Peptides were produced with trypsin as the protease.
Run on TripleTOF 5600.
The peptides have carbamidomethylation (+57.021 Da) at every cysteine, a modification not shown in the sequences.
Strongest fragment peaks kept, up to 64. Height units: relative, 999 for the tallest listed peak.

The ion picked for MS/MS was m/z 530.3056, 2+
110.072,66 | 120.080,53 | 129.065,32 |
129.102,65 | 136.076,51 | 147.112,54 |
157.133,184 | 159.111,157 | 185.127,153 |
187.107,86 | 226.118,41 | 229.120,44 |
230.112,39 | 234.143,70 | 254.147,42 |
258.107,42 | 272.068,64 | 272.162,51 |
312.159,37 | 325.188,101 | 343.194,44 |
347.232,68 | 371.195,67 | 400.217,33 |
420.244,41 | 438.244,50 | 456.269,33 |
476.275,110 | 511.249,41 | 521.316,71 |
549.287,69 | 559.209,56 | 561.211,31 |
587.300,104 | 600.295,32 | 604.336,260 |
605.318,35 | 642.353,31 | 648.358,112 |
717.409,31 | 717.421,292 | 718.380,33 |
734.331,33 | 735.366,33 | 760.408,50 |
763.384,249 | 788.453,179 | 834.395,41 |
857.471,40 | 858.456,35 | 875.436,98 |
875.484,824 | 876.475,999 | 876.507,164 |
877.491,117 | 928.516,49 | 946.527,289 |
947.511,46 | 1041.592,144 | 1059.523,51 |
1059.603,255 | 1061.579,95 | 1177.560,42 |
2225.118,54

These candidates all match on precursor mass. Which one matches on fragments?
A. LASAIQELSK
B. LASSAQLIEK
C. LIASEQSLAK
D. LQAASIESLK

A fits best. How many b and y ions match? 13 for A, 7 for B, 3 for C and 4 for D.

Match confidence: very high, 99%
Peak identities:
129.10,y1-H2O
147.11,y1
157.13,a2
185.13,b2
230.11,internal ASA
234.14,y2
254.15,b3-H2O
272.16,b3
325.19,b4-H2O
343.19,b4
347.23,y3
371.20,internal IQE
400.22,internal SAIQ
438.24,y8²⁺
476.28,y4
587.30,y5-NH3
604.34,y5
717.41,y6
788.45,y7
857.47,y8-H2O
858.46,y8-NH3
875.48,y8
928.52,y9-H2O
946.53,y9
1059.60,prec